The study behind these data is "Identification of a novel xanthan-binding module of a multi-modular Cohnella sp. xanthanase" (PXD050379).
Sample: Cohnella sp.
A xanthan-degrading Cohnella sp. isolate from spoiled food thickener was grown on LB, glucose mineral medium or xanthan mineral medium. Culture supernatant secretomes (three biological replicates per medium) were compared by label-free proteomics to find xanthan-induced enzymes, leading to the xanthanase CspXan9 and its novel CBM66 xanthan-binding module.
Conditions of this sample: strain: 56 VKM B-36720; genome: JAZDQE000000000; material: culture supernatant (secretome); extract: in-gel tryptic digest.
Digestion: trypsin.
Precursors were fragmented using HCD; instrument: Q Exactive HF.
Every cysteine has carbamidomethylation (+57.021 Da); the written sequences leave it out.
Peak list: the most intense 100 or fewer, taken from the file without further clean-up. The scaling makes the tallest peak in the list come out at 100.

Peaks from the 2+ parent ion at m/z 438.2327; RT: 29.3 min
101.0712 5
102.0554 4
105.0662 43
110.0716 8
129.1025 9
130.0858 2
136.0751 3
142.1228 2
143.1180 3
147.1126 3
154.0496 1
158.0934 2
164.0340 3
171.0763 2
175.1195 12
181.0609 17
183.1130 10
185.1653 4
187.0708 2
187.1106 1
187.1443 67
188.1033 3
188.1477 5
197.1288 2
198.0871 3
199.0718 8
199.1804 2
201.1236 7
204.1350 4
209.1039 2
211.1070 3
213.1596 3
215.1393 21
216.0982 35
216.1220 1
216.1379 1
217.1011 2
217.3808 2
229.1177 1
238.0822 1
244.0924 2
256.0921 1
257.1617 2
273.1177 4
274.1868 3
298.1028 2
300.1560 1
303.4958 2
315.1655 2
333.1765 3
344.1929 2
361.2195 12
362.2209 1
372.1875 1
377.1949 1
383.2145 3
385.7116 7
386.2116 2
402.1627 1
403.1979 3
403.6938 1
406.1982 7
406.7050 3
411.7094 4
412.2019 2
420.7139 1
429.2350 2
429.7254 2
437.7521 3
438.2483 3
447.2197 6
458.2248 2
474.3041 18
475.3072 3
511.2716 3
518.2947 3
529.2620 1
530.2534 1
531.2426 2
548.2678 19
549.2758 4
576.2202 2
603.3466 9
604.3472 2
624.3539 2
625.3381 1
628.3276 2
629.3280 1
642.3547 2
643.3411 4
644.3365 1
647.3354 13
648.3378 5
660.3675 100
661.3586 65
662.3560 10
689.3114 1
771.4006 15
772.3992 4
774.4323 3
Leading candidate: SQGELSVR 99%
Modified residues: none; Calculated mass: 874.4508 Da; Share of listed intensity explained: 39%; Bonds covered: 6 of 7; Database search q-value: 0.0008; Residues whose order the peaks leave open: S1-Q2
Peak labels: immonium Q = 101.0712; immonium E = 102.0554; y1-NH3+ = 158.0934; y1+ = 175.1195; a2+ = 188.1033; b2-H2O+ = 198.0871; b2-NH3+ = 199.0718; b2+ = 216.0982; b2+ isotope = 217.1011; b3-NH3+ = 256.0921; y2-NH3+ = 257.1617; b3+ = 273.1177; y2+ = 274.1868; int(GEL) = 300.1560; y3-NH3+ = 344.1929; y3+ = 361.2195; y3+ isotope = 362.2209; y7-H2O++ = 385.7116; y7-H2O++ isotope = 386.2116; b4+ = 402.1627; int(ELSV) = 429.2350; y4+ = 474.3041; y4+ isotope = 475.3072; y5+ = 603.3466; y5+ isotope = 604.3472; y6-H2O+ = 642.3547; y6-NH3+ = 643.3411; y6+ = 660.3675; y7-NH3+ = 771.4006; y7-NH3+ isotope = 772.3992